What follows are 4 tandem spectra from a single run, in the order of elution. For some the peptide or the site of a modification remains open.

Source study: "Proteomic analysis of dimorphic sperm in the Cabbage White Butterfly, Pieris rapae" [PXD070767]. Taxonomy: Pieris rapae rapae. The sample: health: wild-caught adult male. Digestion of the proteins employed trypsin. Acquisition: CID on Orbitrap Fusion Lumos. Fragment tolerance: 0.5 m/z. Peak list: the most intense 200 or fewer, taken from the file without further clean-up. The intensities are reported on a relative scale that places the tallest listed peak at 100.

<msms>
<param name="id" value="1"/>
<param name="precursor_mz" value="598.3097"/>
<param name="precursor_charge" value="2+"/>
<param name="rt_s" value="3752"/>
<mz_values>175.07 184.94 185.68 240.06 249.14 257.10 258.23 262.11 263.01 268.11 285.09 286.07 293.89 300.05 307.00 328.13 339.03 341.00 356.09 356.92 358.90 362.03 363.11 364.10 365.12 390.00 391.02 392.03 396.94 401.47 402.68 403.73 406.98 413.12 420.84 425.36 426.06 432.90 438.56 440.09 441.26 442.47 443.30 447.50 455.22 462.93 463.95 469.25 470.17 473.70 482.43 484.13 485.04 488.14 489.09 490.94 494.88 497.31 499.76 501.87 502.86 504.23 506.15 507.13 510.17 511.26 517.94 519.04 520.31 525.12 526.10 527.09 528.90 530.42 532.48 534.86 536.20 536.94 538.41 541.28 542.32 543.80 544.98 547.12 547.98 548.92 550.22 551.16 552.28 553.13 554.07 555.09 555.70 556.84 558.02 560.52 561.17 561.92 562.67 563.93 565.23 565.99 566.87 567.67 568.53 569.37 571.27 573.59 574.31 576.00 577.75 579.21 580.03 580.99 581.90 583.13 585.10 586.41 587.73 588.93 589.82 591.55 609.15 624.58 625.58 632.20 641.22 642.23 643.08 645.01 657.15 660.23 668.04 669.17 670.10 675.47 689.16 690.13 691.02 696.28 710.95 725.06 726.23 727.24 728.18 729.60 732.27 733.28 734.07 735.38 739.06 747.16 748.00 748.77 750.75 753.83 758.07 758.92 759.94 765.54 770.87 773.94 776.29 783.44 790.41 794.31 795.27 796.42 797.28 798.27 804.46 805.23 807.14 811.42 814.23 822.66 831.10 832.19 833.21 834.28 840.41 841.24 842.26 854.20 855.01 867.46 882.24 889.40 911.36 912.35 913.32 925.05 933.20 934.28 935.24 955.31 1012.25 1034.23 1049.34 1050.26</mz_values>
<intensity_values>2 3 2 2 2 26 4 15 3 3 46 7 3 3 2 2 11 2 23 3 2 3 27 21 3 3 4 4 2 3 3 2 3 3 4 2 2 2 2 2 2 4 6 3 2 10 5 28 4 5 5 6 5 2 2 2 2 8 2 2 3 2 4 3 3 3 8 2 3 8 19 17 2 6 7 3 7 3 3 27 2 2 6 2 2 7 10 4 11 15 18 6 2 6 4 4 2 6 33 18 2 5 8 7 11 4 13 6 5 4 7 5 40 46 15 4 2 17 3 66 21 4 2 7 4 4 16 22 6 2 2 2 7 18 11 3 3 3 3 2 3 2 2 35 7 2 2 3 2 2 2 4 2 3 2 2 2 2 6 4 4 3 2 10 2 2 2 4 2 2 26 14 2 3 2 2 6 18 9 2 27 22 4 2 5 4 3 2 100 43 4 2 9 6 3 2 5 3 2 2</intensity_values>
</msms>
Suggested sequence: [Carbamidomethyl]-NLAIYTVGC[Carbamidomethyl]K
Probability correct: 50%
Runners-up: none
Fragment matches:
m/z 364.10: y(3)
m/z 727.24: y(6)
m/z 840.41: y(7)
m/z 911.36: y(8)
m/z 285.09: b(2)
m/z 356.09: b(3)
m/z 469.25: b(4)
m/z 632.20: b(5)
m/z 733.28: b(6)
m/z 889.40: b(8)
m/z 1049.34: b(9)
m/z 268.11: b(2)-NH3
m/z 339.03: b(3)-NH3
m/z 257.10: a(2)
m/z 328.13: a(3)
m/z 588.93: p-H2O²⁺
m/z 356.92: b(3) isotope
m/z 365.12: y(3) isotope
m/z 470.17: b(4) isotope
m/z 728.18: y(6) isotope
m/z 912.35: y(8) isotope

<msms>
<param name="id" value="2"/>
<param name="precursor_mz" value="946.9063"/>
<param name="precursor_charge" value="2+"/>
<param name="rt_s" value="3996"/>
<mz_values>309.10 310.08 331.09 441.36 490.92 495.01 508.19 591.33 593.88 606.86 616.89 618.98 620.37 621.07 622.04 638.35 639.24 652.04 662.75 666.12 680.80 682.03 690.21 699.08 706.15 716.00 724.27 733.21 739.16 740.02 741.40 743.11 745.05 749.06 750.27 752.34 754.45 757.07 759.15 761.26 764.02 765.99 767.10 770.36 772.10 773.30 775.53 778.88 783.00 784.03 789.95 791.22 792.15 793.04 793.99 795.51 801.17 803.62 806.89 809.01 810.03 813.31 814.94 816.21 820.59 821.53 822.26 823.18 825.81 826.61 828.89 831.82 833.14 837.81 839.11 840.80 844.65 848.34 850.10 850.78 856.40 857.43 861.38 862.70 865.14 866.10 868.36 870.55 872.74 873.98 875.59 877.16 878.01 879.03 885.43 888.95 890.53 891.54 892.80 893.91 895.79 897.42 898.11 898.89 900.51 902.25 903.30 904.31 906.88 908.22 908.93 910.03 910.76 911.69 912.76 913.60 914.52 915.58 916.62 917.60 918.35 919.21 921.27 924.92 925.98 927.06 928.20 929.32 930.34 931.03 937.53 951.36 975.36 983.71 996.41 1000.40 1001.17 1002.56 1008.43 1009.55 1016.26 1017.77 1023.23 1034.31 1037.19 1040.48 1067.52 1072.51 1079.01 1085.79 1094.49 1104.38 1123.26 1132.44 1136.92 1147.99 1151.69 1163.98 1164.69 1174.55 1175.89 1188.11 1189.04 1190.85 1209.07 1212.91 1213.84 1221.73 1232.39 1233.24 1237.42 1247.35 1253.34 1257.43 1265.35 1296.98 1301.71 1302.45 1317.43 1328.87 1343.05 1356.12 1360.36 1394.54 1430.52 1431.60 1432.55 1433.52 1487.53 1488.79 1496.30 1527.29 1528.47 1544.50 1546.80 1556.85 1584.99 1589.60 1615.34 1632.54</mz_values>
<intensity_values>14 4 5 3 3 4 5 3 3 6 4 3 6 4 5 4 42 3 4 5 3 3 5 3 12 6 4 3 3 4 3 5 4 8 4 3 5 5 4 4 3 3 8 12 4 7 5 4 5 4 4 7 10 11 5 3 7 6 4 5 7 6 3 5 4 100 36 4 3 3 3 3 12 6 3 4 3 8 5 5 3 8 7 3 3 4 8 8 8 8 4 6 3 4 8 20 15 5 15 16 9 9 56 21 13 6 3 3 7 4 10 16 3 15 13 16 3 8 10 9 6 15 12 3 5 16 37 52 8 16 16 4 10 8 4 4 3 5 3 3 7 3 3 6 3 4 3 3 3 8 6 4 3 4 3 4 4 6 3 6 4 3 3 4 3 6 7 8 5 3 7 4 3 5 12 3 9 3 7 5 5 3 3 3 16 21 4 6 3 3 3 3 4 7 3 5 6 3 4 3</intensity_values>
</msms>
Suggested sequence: YSPNPTTMYMDGC[Carbamidomethyl]LNK selected as M+1
Probability correct: 45%
Runners-up: none
Fragment matches:
m/z 591.33: y(5)
m/z 706.15: y(6)
m/z 1000.40: y(8)
m/z 1430.52: y(12)
m/z 821.53: y(14)²⁺
m/z 761.26: b(7)
m/z 1301.71: b(11)
m/z 937.53: p-H2O²⁺

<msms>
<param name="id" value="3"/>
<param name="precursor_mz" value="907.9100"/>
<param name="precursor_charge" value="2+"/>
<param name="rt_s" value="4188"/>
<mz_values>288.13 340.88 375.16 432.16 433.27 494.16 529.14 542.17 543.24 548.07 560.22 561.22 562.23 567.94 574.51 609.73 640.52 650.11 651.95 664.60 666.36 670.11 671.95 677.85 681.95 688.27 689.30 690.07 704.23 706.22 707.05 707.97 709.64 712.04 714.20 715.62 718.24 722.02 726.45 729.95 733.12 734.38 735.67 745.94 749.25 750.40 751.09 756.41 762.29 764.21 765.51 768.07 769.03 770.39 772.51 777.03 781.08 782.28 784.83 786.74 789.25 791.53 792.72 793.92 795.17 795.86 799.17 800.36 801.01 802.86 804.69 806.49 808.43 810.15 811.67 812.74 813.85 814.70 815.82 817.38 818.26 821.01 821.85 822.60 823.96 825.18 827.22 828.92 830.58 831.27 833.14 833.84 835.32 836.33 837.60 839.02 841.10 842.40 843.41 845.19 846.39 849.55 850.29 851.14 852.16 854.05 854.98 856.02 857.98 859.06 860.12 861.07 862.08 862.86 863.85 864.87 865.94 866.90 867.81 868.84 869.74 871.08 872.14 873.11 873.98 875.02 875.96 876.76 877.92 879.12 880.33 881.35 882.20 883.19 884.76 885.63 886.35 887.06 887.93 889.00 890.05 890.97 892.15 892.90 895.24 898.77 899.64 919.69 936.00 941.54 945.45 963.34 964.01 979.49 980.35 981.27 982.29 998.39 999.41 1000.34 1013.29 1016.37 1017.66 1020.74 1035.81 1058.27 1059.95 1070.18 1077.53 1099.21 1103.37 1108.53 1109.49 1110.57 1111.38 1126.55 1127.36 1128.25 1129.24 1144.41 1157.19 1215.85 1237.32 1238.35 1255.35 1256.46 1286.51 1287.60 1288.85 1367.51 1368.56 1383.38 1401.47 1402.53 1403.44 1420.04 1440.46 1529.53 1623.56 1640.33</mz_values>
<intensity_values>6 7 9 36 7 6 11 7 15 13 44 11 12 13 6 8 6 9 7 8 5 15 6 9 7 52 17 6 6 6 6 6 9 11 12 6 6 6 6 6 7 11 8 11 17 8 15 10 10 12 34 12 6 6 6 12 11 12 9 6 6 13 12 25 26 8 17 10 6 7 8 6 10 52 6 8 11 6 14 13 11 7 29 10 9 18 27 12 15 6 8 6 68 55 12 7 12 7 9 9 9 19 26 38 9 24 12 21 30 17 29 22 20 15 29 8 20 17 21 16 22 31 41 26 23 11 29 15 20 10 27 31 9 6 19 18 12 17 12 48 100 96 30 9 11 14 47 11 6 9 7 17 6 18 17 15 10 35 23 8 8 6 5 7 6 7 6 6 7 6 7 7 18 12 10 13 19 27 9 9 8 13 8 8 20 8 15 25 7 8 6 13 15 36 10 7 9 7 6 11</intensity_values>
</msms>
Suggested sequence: N[Deamidated]GLQDC[Carbamidomethyl]QYFQQGSIR
Probability correct: 98%
Runners-up: none
Molecular formula: C76H115N23O27S
Mass error: +0.1 ppm
Order taken from the database: I14-R15
Fragment matches:
m/z 288.13: y(2)
m/z 375.16: y(3)
m/z 432.16: y(4)
m/z 560.22: y(5)
m/z 688.27: y(6)
m/z 835.32: y(7)
m/z 998.39: y(8)
m/z 1126.55: y(9)
m/z 1286.51: y(10)
m/z 1401.47: y(11)
m/z 1529.53: y(12)
m/z 765.51: y(12)²⁺
m/z 821.85: y(13)²⁺
m/z 850.29: y(14)²⁺
m/z 529.14: b(5)
m/z 1127.36: b(9)
m/z 1255.35: b(10)
m/z 1383.38: b(11)
m/z 1440.46: b(12)
m/z 542.17: y(5)-H2O
m/z 543.24: y(5)-NH3
m/z 1108.53: y(9)-H2O
m/z 799.17: b(7)-H2O
m/z 1237.32: b(10)-H2O
m/z 1623.56: b(14)-NH3
m/z 789.25: a(7)
m/z 898.77: p-H2O²⁺
m/z 899.64: p-NH3²⁺
m/z 433.27: y(4) isotope
m/z 561.22: y(5) isotope
m/z 800.36: b(7)-H2O isotope
m/z 999.41: y(8) isotope
m/z 1256.46: b(10) isotope

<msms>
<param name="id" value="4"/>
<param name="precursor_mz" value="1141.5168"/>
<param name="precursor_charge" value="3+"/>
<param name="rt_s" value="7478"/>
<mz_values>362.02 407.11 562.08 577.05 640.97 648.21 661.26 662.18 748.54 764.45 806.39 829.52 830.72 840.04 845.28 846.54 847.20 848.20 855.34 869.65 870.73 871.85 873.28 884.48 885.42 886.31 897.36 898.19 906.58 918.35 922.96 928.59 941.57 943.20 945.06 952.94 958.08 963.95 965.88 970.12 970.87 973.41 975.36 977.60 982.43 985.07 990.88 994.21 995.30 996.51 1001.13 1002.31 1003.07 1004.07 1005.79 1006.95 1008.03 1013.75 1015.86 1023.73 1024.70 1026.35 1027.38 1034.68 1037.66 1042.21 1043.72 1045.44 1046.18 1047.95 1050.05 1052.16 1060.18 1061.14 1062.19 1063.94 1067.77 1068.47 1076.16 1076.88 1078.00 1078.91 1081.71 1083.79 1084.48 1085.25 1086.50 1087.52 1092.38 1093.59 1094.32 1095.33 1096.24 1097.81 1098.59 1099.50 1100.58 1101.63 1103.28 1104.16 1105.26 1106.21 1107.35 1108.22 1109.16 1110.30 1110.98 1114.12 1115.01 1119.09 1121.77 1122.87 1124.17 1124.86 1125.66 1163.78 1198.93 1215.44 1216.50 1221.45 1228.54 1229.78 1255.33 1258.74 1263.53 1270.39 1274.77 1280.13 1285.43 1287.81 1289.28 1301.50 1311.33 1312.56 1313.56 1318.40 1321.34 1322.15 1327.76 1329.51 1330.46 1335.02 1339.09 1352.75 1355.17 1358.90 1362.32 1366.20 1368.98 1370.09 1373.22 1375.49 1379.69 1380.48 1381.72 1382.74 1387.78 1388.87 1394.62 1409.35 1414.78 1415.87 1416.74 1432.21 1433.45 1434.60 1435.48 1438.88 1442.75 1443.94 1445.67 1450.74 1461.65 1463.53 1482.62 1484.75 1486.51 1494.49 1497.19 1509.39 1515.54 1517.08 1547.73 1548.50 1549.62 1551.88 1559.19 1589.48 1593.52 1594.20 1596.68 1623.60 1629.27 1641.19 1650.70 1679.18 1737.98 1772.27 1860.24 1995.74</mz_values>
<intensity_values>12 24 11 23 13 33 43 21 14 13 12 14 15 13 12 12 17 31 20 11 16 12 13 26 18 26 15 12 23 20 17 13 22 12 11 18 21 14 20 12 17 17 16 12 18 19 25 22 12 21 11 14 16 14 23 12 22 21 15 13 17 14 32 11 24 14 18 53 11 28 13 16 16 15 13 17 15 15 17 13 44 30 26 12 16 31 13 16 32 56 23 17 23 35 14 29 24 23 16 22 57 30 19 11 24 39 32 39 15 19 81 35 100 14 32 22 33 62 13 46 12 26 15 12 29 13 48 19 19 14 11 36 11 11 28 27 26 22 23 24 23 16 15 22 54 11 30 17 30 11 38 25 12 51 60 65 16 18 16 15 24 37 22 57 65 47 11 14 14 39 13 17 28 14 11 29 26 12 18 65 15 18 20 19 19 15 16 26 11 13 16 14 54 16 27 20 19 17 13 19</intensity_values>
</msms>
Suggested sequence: LADDFVPELVETLSSQMNPDQVC[Carbamidomethyl]SVAGLC[Carbamidomethyl]NN
Probability correct: 90%
Runners-up: none
Molecular formula: C143H228N38O53S3
Mass error: -5.6 ppm
Order taken from the database: L1-F5, P7-V10, T12-L13, S14-M17, P19-D20, C23-V25, G27-L28, C29-N31
Fragment matches:
m/z 407.11: y(3)
m/z 577.05: y(5)
m/z 648.21: y(6)
m/z 994.21: y(9)
m/z 1093.59: y(10)
m/z 1221.45: y(11)
m/z 1433.45: y(13)
m/z 1547.73: y(14)
m/z 562.08: b(5)
m/z 661.26: b(6)
m/z 1099.50: b(10)
m/z 1228.54: b(11)
m/z 1442.75: b(13)
m/z 1215.44: b(22)²⁺
m/z 1092.38: b(20)-H2O²⁺
m/z 662.18: b(6) isotope
m/z 995.30: y(9) isotope
m/z 1100.58: b(10) isotope
m/z 1434.60: y(13) isotope